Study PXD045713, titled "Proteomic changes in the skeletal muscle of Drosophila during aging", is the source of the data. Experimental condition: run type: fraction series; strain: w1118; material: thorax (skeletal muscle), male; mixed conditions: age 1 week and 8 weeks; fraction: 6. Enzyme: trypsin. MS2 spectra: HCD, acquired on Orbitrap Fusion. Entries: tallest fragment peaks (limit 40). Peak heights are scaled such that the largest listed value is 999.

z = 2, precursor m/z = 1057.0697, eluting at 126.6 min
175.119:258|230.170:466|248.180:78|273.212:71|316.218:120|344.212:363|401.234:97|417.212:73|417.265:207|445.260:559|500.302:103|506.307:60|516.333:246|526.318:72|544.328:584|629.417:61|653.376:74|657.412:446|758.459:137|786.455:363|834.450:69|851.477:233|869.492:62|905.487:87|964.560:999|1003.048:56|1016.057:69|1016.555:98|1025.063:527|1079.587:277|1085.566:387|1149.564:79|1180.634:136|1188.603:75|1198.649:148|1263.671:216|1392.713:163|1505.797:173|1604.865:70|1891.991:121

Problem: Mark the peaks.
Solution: 175.119 y1 | 230.170 cleaved tag | 316.218 a1 | 344.212 b1 | 417.212 internal PTFA | 417.265 a2 | 445.260 b2 | 506.307 y4 | 516.333 a3 | 526.318 b3-18 | 544.328 b3 | 629.417 a4 | 653.376 y5 | 657.412 b4 | 758.459 a5 | 786.455 b5 | 834.450 y7-17 | 851.477 y7 | 869.492 b6-64 | 964.560 y8 | 1025.063 prec-64^2 | 1079.587 y9 | 1085.566 b8-64 | 1149.564 b8 | 1180.634 y10 | 1198.649 b9-64 | 1263.671 y11-64 | 1392.713 y12-64 | 1505.797 y13-64 | 1604.865 y14-64

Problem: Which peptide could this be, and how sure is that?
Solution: (+229.16)-NTVLEM(+15.99)TDLPTFAFLR (prob. 90%)

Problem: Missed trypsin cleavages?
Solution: No missed cleavages.